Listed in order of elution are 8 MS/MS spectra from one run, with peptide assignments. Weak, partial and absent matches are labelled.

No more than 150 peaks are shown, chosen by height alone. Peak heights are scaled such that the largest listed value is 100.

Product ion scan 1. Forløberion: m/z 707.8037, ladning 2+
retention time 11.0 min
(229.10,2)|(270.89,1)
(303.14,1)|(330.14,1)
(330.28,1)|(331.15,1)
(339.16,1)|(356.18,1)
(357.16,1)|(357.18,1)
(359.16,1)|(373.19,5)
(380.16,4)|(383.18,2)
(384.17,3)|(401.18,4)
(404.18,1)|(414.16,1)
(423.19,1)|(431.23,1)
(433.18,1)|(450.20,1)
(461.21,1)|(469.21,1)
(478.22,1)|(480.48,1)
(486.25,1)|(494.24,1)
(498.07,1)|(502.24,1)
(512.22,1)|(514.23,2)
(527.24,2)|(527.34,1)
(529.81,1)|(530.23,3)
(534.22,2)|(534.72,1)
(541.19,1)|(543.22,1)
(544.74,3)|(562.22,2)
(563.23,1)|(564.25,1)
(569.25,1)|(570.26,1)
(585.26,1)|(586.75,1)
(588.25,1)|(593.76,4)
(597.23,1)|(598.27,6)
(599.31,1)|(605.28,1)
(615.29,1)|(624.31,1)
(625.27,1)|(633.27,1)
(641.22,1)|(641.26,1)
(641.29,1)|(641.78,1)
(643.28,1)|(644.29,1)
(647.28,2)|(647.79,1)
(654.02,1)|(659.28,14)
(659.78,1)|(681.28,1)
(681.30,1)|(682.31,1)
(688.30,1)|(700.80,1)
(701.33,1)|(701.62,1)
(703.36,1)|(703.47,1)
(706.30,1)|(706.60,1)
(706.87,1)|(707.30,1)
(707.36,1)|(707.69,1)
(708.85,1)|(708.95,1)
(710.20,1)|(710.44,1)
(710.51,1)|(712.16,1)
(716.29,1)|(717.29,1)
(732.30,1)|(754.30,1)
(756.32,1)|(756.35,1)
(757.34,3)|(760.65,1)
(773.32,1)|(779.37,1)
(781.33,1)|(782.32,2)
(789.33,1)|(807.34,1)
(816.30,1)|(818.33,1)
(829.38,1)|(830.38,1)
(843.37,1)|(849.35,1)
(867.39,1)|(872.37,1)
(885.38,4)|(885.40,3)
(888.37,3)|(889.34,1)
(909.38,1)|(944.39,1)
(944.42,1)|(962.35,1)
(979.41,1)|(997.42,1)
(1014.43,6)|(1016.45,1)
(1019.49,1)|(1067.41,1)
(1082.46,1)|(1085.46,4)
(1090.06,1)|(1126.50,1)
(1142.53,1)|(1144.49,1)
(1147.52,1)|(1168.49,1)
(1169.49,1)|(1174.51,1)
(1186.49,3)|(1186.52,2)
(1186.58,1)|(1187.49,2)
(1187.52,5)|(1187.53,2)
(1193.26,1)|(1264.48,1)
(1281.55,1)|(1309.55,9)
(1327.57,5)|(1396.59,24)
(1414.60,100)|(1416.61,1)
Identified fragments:
y3+ +HHS 380.16
y4+ +F 527.24
y5+ +A 598.27
y7+ +GT 756.35
y8+ +E 885.38
y9+ +E 1014.43
y10+ +A 1085.46
y11+ +T 1186.52
y11++ 593.76
b2+ +PM 229.10
b3+ +T 330.14
b4+ +A 401.18
b5+ +E 530.23
b6+ +E 659.28
b7+ +G 716.29
b9+ +TA 888.37
b11++ +FH 586.75
b12+ +H 1309.55
y6-H2O+ 681.30
y8-H2O+ 867.39
y10-H2O++ 534.22
y11-H2O+ 1168.49
b4-H2O+ 383.18
b5-H2O+ 512.22
b6-H2O+ 641.26
a4+ 373.19
parent+ 1414.60
internal-EGTA 359.16
internal-MTAE 433.18
y10-H2O++ 13C 534.72
Shortlist:
* PMTAEEGTAFHHS | high, 99%

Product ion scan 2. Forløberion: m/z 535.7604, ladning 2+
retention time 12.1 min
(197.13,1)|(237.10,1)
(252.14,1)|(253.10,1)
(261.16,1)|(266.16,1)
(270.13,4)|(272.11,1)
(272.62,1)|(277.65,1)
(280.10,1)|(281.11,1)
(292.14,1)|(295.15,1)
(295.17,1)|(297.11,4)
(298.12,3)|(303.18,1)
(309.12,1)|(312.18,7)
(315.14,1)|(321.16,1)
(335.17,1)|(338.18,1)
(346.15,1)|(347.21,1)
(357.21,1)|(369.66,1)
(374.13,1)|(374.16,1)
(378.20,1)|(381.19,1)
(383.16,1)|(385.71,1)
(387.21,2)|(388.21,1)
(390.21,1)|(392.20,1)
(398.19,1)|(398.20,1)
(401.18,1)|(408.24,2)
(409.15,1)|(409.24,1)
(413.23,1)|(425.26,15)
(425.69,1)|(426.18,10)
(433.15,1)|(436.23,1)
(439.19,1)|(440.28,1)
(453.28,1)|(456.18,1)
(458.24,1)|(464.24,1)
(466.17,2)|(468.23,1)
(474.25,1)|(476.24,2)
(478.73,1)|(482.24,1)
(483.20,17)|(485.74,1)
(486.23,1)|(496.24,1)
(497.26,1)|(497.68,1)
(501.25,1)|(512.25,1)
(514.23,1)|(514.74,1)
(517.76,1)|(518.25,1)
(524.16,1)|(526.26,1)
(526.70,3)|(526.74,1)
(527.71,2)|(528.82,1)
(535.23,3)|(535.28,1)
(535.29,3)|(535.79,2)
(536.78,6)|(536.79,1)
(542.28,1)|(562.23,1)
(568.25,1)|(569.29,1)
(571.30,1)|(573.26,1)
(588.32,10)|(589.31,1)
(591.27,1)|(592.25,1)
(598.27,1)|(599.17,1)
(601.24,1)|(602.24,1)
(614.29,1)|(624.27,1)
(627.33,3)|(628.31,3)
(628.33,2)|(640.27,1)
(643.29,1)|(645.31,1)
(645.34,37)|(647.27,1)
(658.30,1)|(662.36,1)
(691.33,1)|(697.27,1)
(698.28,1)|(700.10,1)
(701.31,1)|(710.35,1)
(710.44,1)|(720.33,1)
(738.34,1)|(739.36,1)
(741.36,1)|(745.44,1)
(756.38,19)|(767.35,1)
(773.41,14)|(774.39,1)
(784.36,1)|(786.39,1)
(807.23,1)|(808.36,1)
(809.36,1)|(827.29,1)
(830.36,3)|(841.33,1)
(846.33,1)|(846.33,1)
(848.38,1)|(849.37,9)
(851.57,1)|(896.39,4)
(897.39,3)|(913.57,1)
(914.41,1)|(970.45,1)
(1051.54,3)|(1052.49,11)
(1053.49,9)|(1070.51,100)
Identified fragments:
y2+ +HR 312.18
y3+ +L 425.26
y4+ +Y 588.32
y5+ +G 645.34
y6+ +Q 773.41
y6++ 387.21
b3+ +(-18.01)-EWQ 426.18
b4+ +G 483.20
b7+ +YLH 896.39
y2-NH3+ 295.15
y3-NH3+ 408.24
y4-NH3+ 571.30
y5-NH3+ 628.31
y6-NH3+ 756.38
b2-H2O+ 280.10
b3-NH3+ 409.15
b4-NH3+ 466.17
a2+ 270.13
a3+ 398.19
parent+ 1070.51
internal-WQ 315.14
internal-WQGY 535.23
y3-NH3+ 13C 409.24
b7+ 13C 897.39
Shortlist:
* (-18.01)-EWQGYLHR | medium, 75%
* none of these | very low, 25%

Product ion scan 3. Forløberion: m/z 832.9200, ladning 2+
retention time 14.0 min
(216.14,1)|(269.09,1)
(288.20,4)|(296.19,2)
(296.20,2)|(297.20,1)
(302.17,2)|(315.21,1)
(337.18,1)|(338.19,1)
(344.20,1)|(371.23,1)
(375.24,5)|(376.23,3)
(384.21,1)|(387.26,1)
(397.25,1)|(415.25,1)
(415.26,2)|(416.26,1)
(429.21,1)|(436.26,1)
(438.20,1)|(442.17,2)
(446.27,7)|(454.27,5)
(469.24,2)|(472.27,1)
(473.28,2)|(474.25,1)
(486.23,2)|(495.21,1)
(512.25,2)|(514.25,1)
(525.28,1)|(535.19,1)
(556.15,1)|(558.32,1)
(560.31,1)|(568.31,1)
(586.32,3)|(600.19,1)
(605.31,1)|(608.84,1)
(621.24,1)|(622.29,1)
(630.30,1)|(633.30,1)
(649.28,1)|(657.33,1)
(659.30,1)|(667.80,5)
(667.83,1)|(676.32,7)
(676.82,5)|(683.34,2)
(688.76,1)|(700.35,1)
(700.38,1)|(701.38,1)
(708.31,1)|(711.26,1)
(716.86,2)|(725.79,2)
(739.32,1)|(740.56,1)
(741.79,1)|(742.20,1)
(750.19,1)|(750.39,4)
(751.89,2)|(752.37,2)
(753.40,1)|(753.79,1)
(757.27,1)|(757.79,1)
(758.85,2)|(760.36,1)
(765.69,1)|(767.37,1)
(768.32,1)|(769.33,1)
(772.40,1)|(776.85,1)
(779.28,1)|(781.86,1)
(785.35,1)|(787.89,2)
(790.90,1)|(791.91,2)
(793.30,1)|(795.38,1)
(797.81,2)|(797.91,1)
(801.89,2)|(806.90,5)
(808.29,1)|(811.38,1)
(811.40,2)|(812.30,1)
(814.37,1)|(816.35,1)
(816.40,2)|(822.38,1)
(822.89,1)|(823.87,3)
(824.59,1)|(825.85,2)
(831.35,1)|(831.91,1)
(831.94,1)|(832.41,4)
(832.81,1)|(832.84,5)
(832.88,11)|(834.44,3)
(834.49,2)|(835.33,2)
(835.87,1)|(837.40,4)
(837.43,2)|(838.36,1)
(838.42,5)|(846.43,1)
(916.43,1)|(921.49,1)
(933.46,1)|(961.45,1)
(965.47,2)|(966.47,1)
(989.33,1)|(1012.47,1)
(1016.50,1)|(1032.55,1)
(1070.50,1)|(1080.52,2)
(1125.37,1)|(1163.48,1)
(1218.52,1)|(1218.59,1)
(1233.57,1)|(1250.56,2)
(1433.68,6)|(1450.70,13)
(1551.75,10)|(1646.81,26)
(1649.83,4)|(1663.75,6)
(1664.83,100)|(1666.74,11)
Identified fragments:
y2+ +IR 288.20
y3+ +S 375.24
y4+ +A 446.27
y6+ +NW(+3.99) 750.39
y7+ +S 837.43
y8+ +Q 965.47
y12++ 676.32
y13+ +V 1450.70
y14+ +T 1551.75
b4+ 415.26
b5+ +G 472.27
b6+ +N 586.32
y11-NH3+ 1233.57
y12-NH3++ 667.80
y13-NH3+ 1433.68
y13-H2O++ 716.86
y14-H2O++ 767.37
b3-H2O+ 296.20
b4-H2O+ 397.25
b5-H2O+ 454.27
b6-H2O+ 568.31
b7-NH3+ 683.34
b8-NH3+ 811.40
b10-NH3+ 1012.47
a4+ 387.26
parent+ 1664.83
b3-H2O+ 13C 297.20
b4+ 13C 416.26
y12++ 13C 676.82
y8+ 13C 966.47
Shortlist:
* ITVTGNNQSNW(+3.99)ASIR | fairly high, 90%

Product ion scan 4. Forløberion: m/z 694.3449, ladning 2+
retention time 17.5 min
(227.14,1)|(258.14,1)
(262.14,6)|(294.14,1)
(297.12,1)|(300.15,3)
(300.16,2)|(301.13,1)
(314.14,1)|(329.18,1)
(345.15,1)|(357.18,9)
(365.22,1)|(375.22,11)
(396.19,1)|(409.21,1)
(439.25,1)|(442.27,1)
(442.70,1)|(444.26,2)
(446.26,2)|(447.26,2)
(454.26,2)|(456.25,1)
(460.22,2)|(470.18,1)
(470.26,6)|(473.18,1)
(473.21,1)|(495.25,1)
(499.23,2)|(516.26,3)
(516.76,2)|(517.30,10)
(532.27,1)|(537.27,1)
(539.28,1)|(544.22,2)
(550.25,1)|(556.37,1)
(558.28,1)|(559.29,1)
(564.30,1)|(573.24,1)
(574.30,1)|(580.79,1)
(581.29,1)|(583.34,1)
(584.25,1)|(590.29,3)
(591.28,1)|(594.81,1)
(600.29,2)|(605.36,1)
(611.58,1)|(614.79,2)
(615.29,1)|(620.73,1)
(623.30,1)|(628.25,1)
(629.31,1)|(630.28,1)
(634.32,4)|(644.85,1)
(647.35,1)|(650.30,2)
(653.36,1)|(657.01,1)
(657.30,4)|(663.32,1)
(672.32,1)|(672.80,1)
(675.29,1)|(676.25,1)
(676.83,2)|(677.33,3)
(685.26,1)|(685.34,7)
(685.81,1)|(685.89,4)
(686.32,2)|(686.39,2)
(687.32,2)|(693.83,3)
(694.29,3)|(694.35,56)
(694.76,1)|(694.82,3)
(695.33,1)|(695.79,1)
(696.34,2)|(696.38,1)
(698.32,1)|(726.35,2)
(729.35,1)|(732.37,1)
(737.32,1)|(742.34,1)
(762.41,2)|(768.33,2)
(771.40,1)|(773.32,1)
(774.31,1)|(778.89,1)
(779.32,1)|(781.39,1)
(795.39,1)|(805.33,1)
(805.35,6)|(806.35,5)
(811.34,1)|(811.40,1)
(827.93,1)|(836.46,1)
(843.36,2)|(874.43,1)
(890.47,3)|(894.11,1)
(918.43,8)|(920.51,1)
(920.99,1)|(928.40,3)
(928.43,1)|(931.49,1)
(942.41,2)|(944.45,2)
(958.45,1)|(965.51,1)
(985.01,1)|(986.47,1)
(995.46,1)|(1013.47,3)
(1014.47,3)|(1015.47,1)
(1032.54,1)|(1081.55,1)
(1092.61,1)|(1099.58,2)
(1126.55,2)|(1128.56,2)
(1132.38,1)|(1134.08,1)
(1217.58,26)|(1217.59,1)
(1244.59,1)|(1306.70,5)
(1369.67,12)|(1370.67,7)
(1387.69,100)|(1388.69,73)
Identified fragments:
y2+ +DK 262.14
y3+ +I 375.22
y4+ +A 446.26
y5+ +A 517.30
y7+ +C(+47.98)H 805.35
y8+ +L 918.43
y9++ +I 516.26
y10++ +E 580.79
y11+ +G 1217.58
b4+ 357.18
b5+ +I 470.26
b6+ +L 583.34
b10+ 1013.47
b11+ +I 1126.55
y11-H2O++ 600.29
b10-H2O+ 995.46
a4+ 329.18
a5+ 442.27
parent-H2O++ 685.34
parent++ 694.35
parent+ 1387.69
internal-IGE 300.15
internal-LC(+47.98)HA 473.18
y9++ 13C 516.76
y10++ 13C 581.29
y7+ 13C 806.35
b10+ 13C 1014.47
b10+ 13C2 1015.47
parent+ 13C 1388.69
Shortlist:
* GIGEILC(+47.98)HAAIDK | fairly high, 90%

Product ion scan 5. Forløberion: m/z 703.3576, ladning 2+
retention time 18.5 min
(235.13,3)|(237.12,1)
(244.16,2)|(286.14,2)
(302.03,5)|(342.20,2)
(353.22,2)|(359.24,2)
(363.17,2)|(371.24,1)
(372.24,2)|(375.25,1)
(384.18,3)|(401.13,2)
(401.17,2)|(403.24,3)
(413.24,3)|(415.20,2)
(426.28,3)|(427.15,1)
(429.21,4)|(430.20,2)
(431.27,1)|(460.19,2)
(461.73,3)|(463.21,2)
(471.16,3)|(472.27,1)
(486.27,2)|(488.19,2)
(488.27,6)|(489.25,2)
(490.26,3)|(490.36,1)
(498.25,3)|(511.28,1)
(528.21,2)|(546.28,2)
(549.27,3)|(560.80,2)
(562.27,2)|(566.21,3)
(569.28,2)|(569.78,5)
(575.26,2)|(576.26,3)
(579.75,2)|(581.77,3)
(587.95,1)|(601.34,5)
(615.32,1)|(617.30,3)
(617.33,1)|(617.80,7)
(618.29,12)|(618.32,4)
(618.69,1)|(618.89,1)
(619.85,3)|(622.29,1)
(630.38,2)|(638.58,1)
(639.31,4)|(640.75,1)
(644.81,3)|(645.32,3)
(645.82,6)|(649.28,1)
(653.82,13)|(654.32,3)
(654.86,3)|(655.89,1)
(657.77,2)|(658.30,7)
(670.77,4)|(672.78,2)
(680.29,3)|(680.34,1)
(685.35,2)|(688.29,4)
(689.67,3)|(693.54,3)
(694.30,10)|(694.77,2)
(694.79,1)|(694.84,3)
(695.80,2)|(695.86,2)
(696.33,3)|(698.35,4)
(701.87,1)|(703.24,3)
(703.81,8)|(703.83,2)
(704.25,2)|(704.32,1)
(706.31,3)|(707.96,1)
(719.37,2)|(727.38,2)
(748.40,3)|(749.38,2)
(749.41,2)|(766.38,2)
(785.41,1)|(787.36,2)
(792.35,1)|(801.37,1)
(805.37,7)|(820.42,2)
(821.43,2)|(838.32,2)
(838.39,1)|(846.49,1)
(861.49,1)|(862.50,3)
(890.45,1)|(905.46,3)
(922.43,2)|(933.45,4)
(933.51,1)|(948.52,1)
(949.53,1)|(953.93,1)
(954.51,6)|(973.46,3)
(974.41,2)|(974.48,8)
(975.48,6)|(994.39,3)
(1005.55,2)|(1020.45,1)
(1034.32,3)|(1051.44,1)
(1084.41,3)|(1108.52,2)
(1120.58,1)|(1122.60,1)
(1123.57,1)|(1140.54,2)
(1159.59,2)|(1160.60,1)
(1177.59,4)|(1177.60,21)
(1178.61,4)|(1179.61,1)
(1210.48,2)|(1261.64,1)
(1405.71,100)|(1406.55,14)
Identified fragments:
y4+ 488.27
y5+ +L 601.34
y6+ +F 748.40
y7+ +L 861.49
y8+ +S 948.52
y9+ +G 1005.55
y10+ +N(+0.98) 1120.58
y10++ 560.80
y11+ +G 1177.60
y12++ +E 653.82
b3+ +VEG 286.14
b4+ +N(+0.98) 401.17
b7+ +GSL 658.30
b8+ +F 805.37
y11-H2O+ 1159.59
y12-H2O++ 644.81
y12-NH3++ 645.32
b8-H2O+ 787.36
parent-NH3++ 694.84
parent+ 1405.71
y12++ 13C 654.32
y6+ 13C 749.41
y8+ 13C 949.53
y11-H2O+ 13C 1160.60
y11+ 13C 1178.61
y11+ 13C2 1179.61
Shortlist:
* VEGN(+0.98)GSLFLFHGK | high, 99%

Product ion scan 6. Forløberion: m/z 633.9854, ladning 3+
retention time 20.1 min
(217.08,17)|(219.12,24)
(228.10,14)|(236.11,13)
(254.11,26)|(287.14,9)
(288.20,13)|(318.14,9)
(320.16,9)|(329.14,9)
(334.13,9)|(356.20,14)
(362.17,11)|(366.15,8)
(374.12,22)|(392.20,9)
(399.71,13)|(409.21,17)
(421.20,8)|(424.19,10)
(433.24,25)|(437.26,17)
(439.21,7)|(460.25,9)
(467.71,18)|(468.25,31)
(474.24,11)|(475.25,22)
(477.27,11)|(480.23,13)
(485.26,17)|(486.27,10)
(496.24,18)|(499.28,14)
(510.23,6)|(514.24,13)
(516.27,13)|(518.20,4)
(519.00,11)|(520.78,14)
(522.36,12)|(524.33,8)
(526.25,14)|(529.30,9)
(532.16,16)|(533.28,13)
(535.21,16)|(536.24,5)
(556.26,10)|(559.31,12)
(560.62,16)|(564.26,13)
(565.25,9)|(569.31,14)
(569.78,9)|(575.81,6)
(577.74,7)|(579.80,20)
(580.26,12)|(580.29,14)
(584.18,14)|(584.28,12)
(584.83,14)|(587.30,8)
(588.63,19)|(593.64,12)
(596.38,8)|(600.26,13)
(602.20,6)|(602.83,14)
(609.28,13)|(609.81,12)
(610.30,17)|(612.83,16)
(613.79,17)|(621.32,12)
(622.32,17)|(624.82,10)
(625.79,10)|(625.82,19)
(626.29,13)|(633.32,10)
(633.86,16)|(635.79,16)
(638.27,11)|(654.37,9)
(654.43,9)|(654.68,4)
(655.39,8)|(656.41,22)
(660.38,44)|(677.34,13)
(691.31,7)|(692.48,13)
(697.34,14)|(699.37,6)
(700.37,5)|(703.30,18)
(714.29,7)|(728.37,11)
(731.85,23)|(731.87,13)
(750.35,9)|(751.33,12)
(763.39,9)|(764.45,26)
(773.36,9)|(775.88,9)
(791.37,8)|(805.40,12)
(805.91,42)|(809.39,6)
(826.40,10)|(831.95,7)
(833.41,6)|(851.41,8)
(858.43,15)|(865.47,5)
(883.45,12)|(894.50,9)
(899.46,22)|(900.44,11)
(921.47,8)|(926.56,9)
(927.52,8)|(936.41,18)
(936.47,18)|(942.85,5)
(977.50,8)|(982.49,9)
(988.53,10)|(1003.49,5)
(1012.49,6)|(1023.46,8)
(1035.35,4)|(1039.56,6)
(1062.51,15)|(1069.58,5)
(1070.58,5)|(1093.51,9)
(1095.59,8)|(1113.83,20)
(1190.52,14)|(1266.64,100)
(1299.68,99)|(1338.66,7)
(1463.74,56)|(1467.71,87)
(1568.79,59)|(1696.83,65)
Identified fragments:
y5++ 287.14
y10+ 1069.58
y11++ +V 584.83
y12+ +M 1299.68
y13++ +Y 731.87
y14++ +F 805.40
y15+ +S 1696.83
y16++ +T 899.46
b5+ 600.26
y11-H2O++ 575.81
y10+ 13C 1070.58
Shortlist:
* TTSFYMVAGLVRPDEGR selected as M+1 | low, 55%
* none of these | low, 45%

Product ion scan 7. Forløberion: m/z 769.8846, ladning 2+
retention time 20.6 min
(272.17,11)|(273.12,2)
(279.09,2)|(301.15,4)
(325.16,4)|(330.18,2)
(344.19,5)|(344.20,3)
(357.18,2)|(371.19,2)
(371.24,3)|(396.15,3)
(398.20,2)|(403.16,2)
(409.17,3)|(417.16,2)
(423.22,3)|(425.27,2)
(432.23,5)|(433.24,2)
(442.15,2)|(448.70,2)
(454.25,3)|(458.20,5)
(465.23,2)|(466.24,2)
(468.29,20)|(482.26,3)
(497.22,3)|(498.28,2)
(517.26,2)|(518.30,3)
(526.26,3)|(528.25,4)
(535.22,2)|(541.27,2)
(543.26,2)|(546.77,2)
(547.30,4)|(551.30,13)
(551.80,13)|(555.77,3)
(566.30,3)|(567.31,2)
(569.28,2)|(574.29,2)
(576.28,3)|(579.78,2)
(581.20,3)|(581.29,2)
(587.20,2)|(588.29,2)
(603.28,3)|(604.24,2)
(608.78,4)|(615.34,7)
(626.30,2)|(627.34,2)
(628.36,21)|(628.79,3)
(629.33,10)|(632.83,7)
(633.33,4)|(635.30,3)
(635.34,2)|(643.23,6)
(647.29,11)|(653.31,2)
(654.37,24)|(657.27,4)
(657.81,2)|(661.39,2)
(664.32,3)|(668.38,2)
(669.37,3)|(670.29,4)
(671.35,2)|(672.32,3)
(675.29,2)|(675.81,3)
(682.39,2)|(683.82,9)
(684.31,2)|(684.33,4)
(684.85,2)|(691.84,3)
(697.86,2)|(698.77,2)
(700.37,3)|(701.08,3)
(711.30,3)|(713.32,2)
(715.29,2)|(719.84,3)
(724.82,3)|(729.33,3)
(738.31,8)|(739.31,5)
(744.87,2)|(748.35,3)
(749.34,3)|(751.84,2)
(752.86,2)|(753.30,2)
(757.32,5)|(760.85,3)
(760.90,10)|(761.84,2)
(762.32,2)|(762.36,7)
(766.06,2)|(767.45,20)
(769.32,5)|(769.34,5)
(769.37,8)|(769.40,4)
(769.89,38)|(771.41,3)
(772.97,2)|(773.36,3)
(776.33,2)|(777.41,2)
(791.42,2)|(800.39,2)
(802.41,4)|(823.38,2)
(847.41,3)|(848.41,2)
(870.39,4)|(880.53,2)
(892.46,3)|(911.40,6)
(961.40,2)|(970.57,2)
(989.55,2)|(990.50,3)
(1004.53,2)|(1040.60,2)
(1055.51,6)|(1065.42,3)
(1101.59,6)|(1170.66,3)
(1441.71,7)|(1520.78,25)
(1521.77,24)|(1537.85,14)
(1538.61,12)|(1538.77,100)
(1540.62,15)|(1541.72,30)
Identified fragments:
y5+ 628.36
y6+ +Y 791.42
y7+ +T 892.46
y12+ 1441.71
b3+ +PVF 344.19
b6+ +SSE 647.29
b7+ +T 748.35
b8+ +Y 911.40
Shortlist:
* PVFSSETYPGWLR | low, 40%
* none of these | low, 60%

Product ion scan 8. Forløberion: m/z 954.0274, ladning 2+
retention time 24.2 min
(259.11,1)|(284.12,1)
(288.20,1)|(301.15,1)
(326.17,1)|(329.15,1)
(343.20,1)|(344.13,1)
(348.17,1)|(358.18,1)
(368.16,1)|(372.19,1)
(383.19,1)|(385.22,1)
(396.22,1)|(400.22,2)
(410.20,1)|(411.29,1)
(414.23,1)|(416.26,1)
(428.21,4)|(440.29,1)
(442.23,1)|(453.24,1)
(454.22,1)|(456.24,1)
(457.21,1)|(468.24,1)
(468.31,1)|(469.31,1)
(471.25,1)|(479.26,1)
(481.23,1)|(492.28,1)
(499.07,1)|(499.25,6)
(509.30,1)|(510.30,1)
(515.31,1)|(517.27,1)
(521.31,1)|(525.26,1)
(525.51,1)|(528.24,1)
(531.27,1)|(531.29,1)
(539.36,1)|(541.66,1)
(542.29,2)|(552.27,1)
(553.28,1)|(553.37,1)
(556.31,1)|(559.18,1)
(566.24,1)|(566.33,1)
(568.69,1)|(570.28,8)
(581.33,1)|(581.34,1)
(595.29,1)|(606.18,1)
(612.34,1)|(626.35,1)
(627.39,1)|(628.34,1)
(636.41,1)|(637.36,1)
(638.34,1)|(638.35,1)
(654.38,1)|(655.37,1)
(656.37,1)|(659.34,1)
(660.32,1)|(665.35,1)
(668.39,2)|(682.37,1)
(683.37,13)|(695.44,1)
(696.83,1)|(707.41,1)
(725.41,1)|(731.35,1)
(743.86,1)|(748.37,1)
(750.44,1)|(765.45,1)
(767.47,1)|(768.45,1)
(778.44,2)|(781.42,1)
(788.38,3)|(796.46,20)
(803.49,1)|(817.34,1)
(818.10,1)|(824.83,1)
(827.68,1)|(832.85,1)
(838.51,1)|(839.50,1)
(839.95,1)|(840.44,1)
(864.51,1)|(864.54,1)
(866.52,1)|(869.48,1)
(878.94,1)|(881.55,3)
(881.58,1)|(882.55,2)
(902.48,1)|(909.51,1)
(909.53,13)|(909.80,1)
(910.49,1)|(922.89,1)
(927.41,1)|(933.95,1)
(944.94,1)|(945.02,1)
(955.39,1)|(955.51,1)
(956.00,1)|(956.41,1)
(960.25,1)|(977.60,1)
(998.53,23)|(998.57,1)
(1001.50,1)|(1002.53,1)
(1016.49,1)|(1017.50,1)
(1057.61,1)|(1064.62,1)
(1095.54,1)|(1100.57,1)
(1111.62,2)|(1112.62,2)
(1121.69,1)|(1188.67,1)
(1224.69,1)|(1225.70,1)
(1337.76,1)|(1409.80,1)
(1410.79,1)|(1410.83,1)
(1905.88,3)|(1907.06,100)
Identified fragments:
y2+ +LR 288.20
y3+ +Q 416.26
y4+ +D 531.29
y5+ +E 660.32
y6+ +A 731.35
y7+ +G 788.38
y9+ +PI 998.53
y10+ +I 1111.62
y10++ 556.31
y11+ +L 1224.69
y12+ +I 1337.76
b5+ 428.21
b6+ +A 499.25
b7+ +A 570.28
b8+ +I 683.37
b9+ +L 796.46
b10+ +I 909.53
b5-H2O+ 410.20
b6-H2O+ 481.23
b7-H2O+ 552.27
b8-H2O+ 665.35
b9-H2O+ 778.44
a6+ 471.25
a7+ 542.29
a8+ 655.37
parent-H2O++ 945.02
parent+ 1907.06
internal-PIGAE 468.24
y10+ 13C 1112.62
y11+ 13C 1225.70
Shortlist:
* LGAN(+0.98)AAAILIPIGAEDQLR | medium, 80%
* none of these | very low, 20%

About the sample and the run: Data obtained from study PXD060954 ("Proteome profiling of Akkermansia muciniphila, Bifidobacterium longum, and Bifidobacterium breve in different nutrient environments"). The biological material was derived from Akkermansia muciniphila ATCC BAA-835. Cell pellets lysed in 8 M urea, reduced, FASP alkylation and trypsin digestion, C18 ZipTip desalting; nanoElute C18 (25 cm Aurora) separation on a timsTOF Pro in positive DDA-PASEF mode; spectral counting (NSAF) quantification. Sample conditions: strain: ATCC BAA-835; treatment: monoculture; medium: BHI base medium; material: cell pellet; time: 24 h. For digestion, trypsin was used. Instrument: timsTOF Pro.